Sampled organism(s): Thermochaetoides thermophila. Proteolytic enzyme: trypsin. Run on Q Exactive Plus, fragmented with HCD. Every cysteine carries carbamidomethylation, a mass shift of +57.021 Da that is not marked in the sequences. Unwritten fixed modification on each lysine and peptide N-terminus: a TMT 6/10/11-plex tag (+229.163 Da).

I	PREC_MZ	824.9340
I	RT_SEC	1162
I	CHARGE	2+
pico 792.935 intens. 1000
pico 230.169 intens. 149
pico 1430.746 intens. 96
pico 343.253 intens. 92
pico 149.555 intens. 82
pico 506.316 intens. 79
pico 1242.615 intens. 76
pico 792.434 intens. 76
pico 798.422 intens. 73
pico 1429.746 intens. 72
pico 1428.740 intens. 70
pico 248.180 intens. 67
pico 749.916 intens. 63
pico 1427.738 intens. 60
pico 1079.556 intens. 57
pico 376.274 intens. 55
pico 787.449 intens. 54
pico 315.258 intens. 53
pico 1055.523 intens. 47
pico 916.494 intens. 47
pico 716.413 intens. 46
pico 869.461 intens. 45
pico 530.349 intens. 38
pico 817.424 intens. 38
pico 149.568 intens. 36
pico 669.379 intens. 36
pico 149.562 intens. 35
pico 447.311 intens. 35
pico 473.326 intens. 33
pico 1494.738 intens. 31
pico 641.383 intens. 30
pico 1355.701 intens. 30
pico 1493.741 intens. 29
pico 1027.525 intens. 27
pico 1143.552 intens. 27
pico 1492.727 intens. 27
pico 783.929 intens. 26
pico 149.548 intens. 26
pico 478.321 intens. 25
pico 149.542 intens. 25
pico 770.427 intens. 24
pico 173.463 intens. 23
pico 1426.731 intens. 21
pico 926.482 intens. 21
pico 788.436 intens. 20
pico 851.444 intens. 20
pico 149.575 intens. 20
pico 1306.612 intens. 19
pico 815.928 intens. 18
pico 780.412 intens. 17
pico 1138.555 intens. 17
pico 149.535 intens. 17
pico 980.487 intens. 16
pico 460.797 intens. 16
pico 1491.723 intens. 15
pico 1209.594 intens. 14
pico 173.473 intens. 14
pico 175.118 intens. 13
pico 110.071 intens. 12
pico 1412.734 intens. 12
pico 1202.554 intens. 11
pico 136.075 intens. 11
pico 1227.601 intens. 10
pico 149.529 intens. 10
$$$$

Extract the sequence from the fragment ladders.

Precursor (2+) at m/z 824.9340: neutral mass 1647.853 Da.

y series read C-terminus first; origin at water plus a proton (19.018):
y1 376.274: +357.256 = K(+229.16)
y2 447.311: +71.037 = A
y ion 780.412: +333.101 = a mass that would fit M(+15.99) + W
y ion 851.444: +71.032 = A
y ion 980.487: +129.043 = E
y ion 1143.552: +163.065 = Y
y ion 1306.612: +163.060 = Y
Subtract the last y ion from the whole peptide (MH+): 342.25 = L/I with the terminal +229.16

Reading from the N-terminal end, the b series starts at a proton (1.007):
b1 343.253: +342.246 = L/I with the terminal +229.16
b2 506.316: +163.063 = Y
b3 669.379: +163.063 = Y
b4 798.422: +129.043 = E
b5 869.461: +71.039 = A
b6 926.482: +57.021 = G
b7 1055.523: +129.041 = E
b8 1202.554: +147.031 = M(+15.99)
Remainder from the last b ion to MH+ minus water: 428.30 = a mass that would fit A + K(+229.16)

Record: peptide LYYEAGEM[Oxidation]AK, matched; mass 1647.858 Da, calculated. The ladders do not distinguish L from I.

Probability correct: 99%
What each peak is:
m/z 136.075: imm Y
m/z 230.169: intact tag
m/z 315.258: a1
m/z 343.253: b1
m/z 376.274: y1
m/z 447.311: y2
m/z 478.321: a2
m/z 506.316: b2
m/z 530.349: y3-CH4SO
m/z 641.383: a3
m/z 669.379: b3
m/z 716.413: y5-CH4SO
m/z 770.427: a4
m/z 780.412: y5
m/z 787.449: y6-CH4SO
m/z 792.935: precursor-CH4SO^2
m/z 798.422: b4
m/z 815.928: precursor-H2O^2
m/z 851.444: y6
m/z 869.461: b5
m/z 916.494: y7-CH4SO
m/z 926.482: b6
m/z 980.487: y7
m/z 1027.525: a7
m/z 1055.523: b7
m/z 1079.556: y8-CH4SO
m/z 1138.555: b8-CH4SO
m/z 1143.552: y8
m/z 1202.554: b8
m/z 1209.594: b9-CH4SO
m/z 1242.615: y9-CH4SO
m/z 1306.612: y9